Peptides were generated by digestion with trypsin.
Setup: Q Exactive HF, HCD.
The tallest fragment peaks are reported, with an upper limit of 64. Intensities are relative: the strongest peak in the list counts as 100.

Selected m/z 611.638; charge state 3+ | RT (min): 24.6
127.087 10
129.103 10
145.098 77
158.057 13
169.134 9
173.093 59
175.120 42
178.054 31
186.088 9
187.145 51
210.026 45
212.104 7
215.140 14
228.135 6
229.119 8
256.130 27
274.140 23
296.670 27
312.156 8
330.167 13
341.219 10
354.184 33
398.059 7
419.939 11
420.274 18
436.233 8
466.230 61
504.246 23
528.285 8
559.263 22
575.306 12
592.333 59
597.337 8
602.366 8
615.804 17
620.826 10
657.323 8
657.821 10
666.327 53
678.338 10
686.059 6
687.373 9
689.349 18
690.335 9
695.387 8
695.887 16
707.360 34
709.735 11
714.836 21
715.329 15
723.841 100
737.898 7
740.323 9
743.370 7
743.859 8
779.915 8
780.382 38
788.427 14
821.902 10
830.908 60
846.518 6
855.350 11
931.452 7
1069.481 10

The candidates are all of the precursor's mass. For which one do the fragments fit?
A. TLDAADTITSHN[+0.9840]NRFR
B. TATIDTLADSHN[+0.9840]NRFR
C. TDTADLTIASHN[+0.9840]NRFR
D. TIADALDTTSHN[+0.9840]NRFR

Choice B, TATIDTLADSHN[+0.9840]NRFR.

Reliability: 0.99
What each peak is: 175.120 = y1+, 592.333 = y4+, 296.670 = y4++, 707.360 = y5+, 354.184 = y5++, 931.452 = y7+, 466.230 = y7++, 559.263 = y9++, 615.804 = y10++, 666.327 = y11++, 723.841 = y12++, 780.382 = y13++, 830.908 = y14++, 173.093 = b2+, 274.140 = b3+, 575.306 = y4-NH3+, 690.335 = y5-NH3+, 657.323 = y11-H2O++, 657.821 = y11-NH3++, 714.836 = y12-H2O++, 715.329 = y12-NH3++, 821.902 = y14-H2O++, 256.130 = b3-H2O+, 145.098 = a2+, 187.145 = TI-CO internal, 215.140 = TI internal, 229.119 = ID internal, 312.156 = TID-H2O internal, 330.167 = TID internal